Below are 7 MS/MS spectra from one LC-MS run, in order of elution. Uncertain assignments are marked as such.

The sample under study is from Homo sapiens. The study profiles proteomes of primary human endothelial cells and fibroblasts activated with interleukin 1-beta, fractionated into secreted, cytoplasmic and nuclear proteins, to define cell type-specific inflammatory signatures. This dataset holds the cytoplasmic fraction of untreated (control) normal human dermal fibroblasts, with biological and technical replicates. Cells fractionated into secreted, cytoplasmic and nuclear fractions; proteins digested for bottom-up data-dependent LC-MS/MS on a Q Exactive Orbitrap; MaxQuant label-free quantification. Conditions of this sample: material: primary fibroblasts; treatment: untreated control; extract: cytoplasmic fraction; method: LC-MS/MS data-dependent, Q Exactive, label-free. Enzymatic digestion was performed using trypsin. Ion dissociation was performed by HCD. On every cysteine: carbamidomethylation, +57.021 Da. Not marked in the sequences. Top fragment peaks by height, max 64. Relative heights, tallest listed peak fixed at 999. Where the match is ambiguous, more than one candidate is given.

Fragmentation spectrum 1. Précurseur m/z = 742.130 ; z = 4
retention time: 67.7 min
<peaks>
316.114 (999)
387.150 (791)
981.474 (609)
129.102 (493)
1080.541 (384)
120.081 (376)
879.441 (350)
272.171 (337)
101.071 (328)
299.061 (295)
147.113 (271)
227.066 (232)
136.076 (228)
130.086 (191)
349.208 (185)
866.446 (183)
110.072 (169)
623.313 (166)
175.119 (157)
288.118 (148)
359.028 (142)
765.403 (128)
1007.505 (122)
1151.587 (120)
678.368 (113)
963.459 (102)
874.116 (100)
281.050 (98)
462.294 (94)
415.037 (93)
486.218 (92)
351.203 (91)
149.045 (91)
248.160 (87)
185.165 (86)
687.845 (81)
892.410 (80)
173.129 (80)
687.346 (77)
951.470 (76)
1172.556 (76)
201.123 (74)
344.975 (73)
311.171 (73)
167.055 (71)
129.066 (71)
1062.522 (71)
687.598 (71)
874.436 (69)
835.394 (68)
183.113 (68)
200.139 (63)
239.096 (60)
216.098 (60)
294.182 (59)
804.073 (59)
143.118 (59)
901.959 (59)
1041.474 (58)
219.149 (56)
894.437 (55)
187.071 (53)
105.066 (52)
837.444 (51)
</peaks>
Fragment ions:
147.113 → y1
294.182 → y2
351.203 → y3
623.313 → y6
835.394 → y8
892.410 → y9
804.073 → y22³⁺
879.441 → y24³⁺
201.123 → b2
129.102 → y1-H2O
130.086 → y1-NH3
183.113 → b2-H2O
311.171 → b3-H2O
173.129 → a2
101.071 → imm(Q)
120.081 → imm(F)
Likeliest peptide: ISQPEDSRQPNNVIRQPLGPDGSQGFK at M+1 (90%)

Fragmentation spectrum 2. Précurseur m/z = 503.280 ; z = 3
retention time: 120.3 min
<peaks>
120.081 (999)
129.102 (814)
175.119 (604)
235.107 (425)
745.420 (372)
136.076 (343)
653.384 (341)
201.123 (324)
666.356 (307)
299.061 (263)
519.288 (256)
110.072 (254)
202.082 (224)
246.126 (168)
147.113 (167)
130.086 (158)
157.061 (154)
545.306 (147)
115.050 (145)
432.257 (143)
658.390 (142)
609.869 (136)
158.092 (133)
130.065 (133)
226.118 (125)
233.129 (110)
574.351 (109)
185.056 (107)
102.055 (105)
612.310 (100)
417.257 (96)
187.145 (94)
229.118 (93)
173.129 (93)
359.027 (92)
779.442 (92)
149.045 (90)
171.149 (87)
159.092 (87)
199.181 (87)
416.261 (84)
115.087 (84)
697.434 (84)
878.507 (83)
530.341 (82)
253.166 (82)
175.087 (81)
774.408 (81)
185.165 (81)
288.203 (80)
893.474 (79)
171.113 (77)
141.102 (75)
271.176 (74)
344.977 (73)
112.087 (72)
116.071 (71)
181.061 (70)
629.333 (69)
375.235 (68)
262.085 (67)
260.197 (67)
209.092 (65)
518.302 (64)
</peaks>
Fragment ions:
175.119 → y1
288.203 → y2
375.235 → y3
432.257 → y4
519.288 → y5
666.356 → y6
779.442 → y7
878.507 → y8
574.351 → y10²⁺
609.869 → y11²⁺
653.384 → y12²⁺
202.082 → b2
629.333 → b6
158.092 → y1-NH3
271.176 → y2-NH3
185.056 → b2-NH3
612.310 → b6-NH3
112.087 → imm(R-NH3)
120.081 → imm(F)
Likeliest peptide: SNSALRVLFSGSLR at M+1 (55%) or SN(deam)SALRVLFSGSLR (35%)
Deamidation and a 13C precursor both add about 1 Da.

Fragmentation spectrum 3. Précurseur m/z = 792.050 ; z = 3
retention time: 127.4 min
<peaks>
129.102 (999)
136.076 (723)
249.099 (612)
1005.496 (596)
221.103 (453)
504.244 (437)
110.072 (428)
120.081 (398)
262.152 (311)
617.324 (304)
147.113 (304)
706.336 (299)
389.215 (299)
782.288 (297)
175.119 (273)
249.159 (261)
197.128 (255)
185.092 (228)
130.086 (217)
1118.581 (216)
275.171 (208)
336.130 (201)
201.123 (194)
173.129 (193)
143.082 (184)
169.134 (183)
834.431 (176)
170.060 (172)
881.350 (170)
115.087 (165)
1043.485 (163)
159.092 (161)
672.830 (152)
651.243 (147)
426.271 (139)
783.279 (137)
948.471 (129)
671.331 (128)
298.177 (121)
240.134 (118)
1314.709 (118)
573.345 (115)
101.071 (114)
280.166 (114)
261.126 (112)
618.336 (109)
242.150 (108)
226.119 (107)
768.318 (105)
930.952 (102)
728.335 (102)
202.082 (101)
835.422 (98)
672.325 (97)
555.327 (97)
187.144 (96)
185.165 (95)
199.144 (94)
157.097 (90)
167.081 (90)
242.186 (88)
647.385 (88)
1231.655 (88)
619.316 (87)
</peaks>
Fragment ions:
175.119 → y1
262.152 → y2
706.336 → y6
834.431 → y7
948.471 → y8
1005.496 → y9
1118.581 → y10
1231.655 → y11
249.099 → b2-H2O
336.130 → b3-H2O
651.243 → b6-H2O
782.288 → b7-H2O
783.279 → b7-NH3
881.350 → b8-H2O
110.072 → imm(H)
Likeliest peptide: Q(deam)HSNSNMVIMLIGNKSDLESR (30%) or QHSNSN(deam)MVIMLIGNKSDLESR (30%) or QHSN(deam)SNMVIMLIGNKSDLESR (25%)
The fragments leave the site open.

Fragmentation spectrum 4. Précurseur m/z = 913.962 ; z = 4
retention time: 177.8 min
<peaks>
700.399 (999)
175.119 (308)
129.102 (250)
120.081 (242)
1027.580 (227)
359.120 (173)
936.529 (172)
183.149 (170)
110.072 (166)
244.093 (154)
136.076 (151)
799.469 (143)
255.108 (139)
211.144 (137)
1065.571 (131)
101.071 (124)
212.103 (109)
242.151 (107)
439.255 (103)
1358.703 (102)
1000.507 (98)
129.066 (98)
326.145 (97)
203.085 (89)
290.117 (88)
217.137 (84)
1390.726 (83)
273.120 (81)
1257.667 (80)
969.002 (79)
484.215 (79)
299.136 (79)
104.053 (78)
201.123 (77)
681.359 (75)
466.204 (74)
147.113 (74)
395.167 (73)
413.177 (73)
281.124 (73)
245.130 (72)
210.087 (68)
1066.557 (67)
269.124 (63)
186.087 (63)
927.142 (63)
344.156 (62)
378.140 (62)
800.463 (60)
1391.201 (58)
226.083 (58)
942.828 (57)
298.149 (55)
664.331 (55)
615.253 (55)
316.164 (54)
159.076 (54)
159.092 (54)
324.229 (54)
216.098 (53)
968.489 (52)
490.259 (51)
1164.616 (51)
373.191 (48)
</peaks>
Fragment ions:
175.119 → y1
490.259 → y4
700.399 → y6
799.469 → y7
936.529 → y8
1065.571 → y9
1000.507 → y17²⁺
927.142 → y24³⁺
129.066 → b2
186.087 → b3
273.120 → b4
344.156 → b5
255.108 → b4-H2O
326.145 → b5-H2O
413.177 → b6-H2O
484.215 → b7-H2O
615.253 → b8-H2O
101.071 → a2
316.164 → a5
159.076 → int SA
183.149 → int PL-CO
201.123 → int LS
203.085 → int AM
211.144 → int PL
216.098 → int GSA
217.137 → int ML-CO
242.151 → int LQ
245.130 → int ML
290.117 → int SAM
324.229 → int PLL
373.191 → int MLQ
439.255 → int PLLD
681.359 → int PLLDNQ
104.053 → imm(M)
110.072 → imm(H)
120.081 → imm(F)
Likeliest peptide: AGGSASAMLQPLLDNQVGFKNM(ox)QNVEHVPLSLDR (90%)

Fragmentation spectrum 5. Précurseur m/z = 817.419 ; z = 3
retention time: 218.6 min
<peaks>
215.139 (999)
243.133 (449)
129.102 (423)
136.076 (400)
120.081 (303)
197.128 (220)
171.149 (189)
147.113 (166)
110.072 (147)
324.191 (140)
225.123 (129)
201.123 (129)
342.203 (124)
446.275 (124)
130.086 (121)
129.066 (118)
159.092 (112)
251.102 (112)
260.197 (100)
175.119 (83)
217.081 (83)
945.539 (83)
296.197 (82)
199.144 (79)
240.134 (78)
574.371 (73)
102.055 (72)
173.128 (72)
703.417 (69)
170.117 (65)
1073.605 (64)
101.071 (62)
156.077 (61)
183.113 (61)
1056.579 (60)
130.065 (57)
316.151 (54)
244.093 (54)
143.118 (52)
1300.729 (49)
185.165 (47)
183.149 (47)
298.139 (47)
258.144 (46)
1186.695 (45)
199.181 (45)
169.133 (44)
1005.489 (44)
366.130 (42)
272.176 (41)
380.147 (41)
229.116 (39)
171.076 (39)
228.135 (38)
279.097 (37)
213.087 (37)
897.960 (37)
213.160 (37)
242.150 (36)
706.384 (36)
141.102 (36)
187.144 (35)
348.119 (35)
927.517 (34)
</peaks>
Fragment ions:
147.113 → y1
260.197 → y2
446.275 → y3
574.371 → y4
703.417 → y5
945.539 → y7
1073.605 → y8
1186.695 → y9
1300.729 → y10
1005.489 → y16²⁺
243.133 → b2
342.203 → b3
129.102 → y1-H2O
130.086 → y1-NH3
927.517 → y7-H2O
1056.579 → y8-NH3
706.384 → y11-NH3²⁺
225.123 → b2-H2O
324.191 → b3-H2O
102.055 → a1
215.139 → a2
171.149 → int VV-CO
173.128 → int VT-CO
183.113 → int VT-H2O
185.165 → int IV-CO
199.144 → int VV
201.123 → int VT
213.160 → int IV
217.081 → int TD
228.135 → int NL
240.134 → int EK-H2O
242.150 → int LQ
244.093 → int DQ
251.102 → int YS
258.144 → int EK
279.097 → int DY
298.139 → int VTD-H2O
316.151 → int VTD
348.119 → int DYS-H2O
366.130 → int DYS
380.147 → int TDY
101.071 → imm(Q)
136.076 → imm(Y)
159.092 → imm(W)
Likeliest peptide: EIVVTDYSDQNLQELEKWLK (99%)

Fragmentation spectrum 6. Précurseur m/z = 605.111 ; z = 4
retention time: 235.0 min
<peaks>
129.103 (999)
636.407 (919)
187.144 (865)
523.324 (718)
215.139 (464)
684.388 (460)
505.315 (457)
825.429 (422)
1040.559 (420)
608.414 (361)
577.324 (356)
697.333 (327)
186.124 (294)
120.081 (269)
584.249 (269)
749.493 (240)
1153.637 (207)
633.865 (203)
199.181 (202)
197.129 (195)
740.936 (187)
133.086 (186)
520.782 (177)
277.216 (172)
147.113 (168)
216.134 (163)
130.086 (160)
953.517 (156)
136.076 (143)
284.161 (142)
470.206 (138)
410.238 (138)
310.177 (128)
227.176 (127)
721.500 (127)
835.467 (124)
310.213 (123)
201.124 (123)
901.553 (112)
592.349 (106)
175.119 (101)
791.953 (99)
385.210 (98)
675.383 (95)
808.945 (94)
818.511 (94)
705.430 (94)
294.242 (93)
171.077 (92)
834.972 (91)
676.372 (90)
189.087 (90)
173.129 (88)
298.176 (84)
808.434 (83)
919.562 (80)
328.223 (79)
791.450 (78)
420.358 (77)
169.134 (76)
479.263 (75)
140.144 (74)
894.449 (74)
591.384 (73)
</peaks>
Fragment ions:
147.113 → y1
310.177 → y2
470.206 → y3
584.249 → y4
697.333 → y5
825.429 → y6
953.517 → y7
1040.559 → y8
520.782 → y8²⁺
1153.637 → y9
577.324 → y9²⁺
633.865 → y10²⁺
684.388 → y11²⁺
740.936 → y12²⁺
791.450 → y13²⁺
834.972 → y14²⁺
410.238 → b4
523.324 → b5
636.407 → b6
749.493 → b7
129.103 → y1-H2O
130.086 → y1-NH3
675.383 → y11-H2O²⁺
505.315 → b5-H2O
818.511 → b8-H2O
919.562 → b9-H2O
197.129 → a2
608.414 → a6
721.500 → a7
171.077 → int ST-H2O
173.129 → int LS-CO
186.124 → int GK
187.144 → int TL-CO
189.087 → int ST
199.181 → int LL-CO
201.124 → int LS
215.139 → int TL
216.134 → int SK
227.176 → int LL
310.213 → int LTL-H2O
328.223 → int LTL
136.076 → imm(Y)
791.953 → y13²⁺ 13C
835.467 → y14²⁺ 13C
Likeliest peptide: (pyro)-QLGKLLLSTLTLLSKKLNCYK (99%)

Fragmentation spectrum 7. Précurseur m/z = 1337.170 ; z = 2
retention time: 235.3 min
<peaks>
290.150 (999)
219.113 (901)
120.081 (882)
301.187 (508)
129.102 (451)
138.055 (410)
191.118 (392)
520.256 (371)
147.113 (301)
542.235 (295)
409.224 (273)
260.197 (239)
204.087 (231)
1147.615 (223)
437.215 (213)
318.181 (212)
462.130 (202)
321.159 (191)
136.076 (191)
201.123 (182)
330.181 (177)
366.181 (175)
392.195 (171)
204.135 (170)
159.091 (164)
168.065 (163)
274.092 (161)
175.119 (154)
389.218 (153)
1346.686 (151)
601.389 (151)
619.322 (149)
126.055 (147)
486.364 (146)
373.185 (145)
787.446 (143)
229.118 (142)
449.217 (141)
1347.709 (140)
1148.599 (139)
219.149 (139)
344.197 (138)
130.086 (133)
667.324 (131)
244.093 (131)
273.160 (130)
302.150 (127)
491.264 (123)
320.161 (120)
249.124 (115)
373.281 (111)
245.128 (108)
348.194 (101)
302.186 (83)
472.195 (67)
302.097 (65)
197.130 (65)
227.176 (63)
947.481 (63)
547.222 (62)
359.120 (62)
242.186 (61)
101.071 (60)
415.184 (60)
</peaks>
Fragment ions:
147.113 → y1
260.197 → y2
373.281 → y3
486.364 → y4
601.389 → y5
787.446 → y7
947.481 → y8
1147.615 → y10
1346.686 → y12
219.113 → b2
290.150 → b3
437.215 → b4
129.102 → y1-H2O
130.086 → y1-NH3
242.186 → y2-H2O
619.322 → b6-H2O
191.118 → a2
409.224 → a4
302.097 → int ADD
302.150 → int TFA-H2O
318.181 → int AFV
320.161 → int TFA
330.181 → int FVT-H2O
348.194 → int FVT
359.120 → int DDQ
366.181 → int FAF
415.184 → int GEDL
462.130 → int CGED
101.071 → imm(Q)
120.081 → imm(F)
Likeliest peptide: AFAFVTFADDQIAQSLCGEDLIIK at M+1 (90%)